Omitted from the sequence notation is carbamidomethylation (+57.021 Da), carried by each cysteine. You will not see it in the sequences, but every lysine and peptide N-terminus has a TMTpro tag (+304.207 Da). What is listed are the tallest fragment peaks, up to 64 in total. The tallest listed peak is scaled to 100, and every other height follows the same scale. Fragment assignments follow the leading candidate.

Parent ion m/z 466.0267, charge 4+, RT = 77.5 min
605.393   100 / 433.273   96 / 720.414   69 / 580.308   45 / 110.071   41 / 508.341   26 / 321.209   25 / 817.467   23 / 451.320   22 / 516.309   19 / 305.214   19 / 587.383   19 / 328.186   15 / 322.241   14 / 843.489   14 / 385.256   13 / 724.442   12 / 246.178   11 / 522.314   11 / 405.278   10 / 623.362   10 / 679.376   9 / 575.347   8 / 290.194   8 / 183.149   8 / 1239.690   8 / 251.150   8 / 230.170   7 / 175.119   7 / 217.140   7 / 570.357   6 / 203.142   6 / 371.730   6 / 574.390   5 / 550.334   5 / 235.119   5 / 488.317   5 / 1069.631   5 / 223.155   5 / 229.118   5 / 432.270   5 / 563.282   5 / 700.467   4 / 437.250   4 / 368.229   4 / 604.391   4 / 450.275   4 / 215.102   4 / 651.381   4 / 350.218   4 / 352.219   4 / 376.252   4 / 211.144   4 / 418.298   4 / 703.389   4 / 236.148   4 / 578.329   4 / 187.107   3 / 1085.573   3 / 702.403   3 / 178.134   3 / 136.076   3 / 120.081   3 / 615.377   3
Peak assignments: 110.071 is immonium H | 187.107 is internal-DV-CO | 215.102 is internal-DV | 223.155 is internal-LH-CO | 229.118 is internal-ID | 235.119 is internal-HP | 251.150 is internal-LH | 305.214 is whole tag | 328.186 is internal-VID | 350.218 is internal-VLH | 371.730 is y4++ | 405.278 is a1 | 433.273 is b1 | 451.320 is y1 | 508.341 is y2 | 516.309 is b2-CH4SO | 563.282 is b2-NH3 | 580.308 is b2 | 587.383 is y3-H2O | 605.393 is y3 | 615.377 is b3-CH4SO | 651.381 is a3 | 679.376 is b3 | 724.442 is y4-H2O | 843.489 is b5-CH4SO | 1069.631 is y7
Ranking: {"QM[+15.9949]VIDVLHPGK": 0.99}
Molecular formula: C71[13C]14H143N17[15N]4O22S; Theoretical neutral mass: 1860.0788 Da; Precursor error: -0.6 ppm; Matched intensity: 61%; Bonds covered: 8 of 10; Order taken from the database: D5-L7

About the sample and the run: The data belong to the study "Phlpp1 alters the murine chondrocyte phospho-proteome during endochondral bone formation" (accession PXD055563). Organism(s): Mus musculus. Sample details: material: chondrocytes; extract: total protein (unenriched); fraction: 10. The protease used was trypsin. Instrument of acquisition: Orbitrap Fusion Lumos.